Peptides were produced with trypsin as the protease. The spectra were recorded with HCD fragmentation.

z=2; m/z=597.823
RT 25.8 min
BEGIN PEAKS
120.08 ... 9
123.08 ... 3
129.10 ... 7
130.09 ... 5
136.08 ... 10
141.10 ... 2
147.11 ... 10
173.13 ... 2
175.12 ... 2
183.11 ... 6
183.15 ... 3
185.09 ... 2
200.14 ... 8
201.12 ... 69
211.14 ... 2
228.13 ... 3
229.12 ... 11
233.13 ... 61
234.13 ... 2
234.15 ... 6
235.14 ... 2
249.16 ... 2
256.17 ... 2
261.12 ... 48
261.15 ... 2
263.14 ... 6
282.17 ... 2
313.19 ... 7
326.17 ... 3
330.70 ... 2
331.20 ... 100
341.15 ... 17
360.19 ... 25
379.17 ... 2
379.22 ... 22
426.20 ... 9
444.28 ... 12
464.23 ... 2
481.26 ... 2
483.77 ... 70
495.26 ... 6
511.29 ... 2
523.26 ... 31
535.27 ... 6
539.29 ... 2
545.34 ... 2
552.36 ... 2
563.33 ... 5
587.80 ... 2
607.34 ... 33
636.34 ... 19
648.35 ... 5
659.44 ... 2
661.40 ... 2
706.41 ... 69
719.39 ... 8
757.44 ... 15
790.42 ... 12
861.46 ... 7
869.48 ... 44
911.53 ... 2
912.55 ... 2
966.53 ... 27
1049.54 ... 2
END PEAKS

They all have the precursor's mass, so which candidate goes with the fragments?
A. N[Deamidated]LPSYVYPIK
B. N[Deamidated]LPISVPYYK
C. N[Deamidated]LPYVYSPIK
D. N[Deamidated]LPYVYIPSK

Selected: D, N[Deamidated]LPYVYIPSK. Matched b and y ions by option: 6 for A, 6 for B, 9 for C and 11 for D.

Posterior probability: 99%
Assigned peaks: 147.11 y(1), 234.15 y(2), 331.20 y(3), 444.28 y(4), 607.34 y(5), 706.41 y(6), 869.48 y(7), 966.53 y(8), 483.77 y(8)(2+), 229.12 b(2), 326.17 b(3), 129.10 y(1)-H2O, 130.09 y(1)-NH3, 313.19 y(3)-H2O, 201.12 a(2), 183.15 internal LP-CO, 185.09 internal PS, 211.14 internal LP, 233.13 internal PY-CO, 235.14 internal YV-CO, 261.12 internal PY, 263.14 internal YV, 360.19 internal PYV, 426.20 internal YVY, 523.26 internal PYVY, 539.29 internal YVYI, 636.34 internal PYVYI, 136.08 Imm-Y